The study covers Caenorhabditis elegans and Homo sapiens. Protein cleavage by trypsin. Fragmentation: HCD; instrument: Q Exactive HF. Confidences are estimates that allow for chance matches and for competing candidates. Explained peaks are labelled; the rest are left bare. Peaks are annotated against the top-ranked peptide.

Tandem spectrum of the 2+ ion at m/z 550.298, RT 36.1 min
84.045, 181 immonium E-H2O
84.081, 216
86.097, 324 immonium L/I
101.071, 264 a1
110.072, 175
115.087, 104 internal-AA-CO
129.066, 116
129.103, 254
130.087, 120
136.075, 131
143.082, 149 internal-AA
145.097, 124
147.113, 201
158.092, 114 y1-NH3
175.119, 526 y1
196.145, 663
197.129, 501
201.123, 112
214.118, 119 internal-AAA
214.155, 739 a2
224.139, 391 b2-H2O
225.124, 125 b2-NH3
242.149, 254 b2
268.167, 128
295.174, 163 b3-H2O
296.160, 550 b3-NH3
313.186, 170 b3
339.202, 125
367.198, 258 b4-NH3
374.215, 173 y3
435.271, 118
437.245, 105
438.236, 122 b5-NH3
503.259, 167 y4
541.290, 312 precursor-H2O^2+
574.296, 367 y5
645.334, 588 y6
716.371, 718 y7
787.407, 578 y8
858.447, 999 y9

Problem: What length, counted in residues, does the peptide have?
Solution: The peptide has 11 residues.

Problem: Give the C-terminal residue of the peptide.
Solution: Arginine, i.e. R.

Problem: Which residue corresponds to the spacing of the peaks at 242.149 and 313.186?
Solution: The distance between the peaks is 71.037, which fits the residue mass of alanine (A), 71.037.

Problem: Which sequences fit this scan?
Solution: QLAAAAAEQAR
Conf.: 0.99